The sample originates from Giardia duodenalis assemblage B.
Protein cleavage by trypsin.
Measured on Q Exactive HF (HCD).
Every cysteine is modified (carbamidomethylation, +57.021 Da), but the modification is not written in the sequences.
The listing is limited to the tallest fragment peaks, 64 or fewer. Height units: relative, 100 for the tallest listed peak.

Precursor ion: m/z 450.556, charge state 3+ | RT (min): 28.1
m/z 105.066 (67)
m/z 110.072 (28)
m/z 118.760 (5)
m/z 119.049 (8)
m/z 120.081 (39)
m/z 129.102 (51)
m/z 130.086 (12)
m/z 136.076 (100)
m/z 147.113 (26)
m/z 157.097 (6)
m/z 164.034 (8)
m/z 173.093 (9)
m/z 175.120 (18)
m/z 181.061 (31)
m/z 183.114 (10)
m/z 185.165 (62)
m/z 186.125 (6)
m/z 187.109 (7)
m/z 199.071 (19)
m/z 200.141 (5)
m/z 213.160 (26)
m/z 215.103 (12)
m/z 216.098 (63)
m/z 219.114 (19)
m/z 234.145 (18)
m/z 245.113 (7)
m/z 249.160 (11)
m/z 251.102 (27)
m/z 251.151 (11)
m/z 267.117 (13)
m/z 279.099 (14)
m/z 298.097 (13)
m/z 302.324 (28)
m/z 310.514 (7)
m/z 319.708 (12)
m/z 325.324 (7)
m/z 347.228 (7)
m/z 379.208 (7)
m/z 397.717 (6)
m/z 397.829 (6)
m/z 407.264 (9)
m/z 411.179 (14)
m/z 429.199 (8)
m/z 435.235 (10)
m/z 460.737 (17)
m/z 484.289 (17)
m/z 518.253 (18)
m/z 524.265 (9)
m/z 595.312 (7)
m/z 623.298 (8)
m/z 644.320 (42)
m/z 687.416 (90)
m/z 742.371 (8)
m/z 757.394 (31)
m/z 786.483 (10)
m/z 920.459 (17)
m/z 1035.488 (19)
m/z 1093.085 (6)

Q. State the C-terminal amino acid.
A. K, that is, lysine.

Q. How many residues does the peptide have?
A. 11 residues long.

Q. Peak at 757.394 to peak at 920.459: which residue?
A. The match is tyrosine (Y): gap 163.065, residue mass 163.063.

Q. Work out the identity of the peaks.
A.
| m/z | ion |
|---|---|
| 110.072 | immonium H |
| 129.102 | y1-H2O |
| 130.086 | y1-NH3 |
| 136.076 | immonium Y |
| 147.113 | y1 |
| 199.071 | b2-NH3 |
| 216.098 | b2 |
| 234.145 | y2 |
| 347.228 | y3 |
| 379.208 | y6(2+) |
| 411.179 | internal LCH |
| 460.737 | y7(2+) |
| 484.289 | y4 |
| 518.253 | y8(2+) |
| 524.265 | internal LCHL |
| 623.298 | y10-NH3(2+) |
| 644.320 | y5 |
| 757.394 | y6 |
| 920.459 | y7 |
| 1035.488 | y8 |

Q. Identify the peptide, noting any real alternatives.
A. SQVDYLCHLSK (99%)

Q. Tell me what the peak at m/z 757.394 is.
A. You are looking at y6 at m/z 757.394, which corresponds to the last 6 residues (LCHLSK), charge 1+.

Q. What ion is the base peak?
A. Assignment for m/z 136.076: immonium Y, i.e. the immonium ion of tyrosine.

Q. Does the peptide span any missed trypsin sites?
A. Zero missed sites.

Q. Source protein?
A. LSU ribosomal protein L30E (QR46_4426, A0A132NNE0), residues 58 to 68.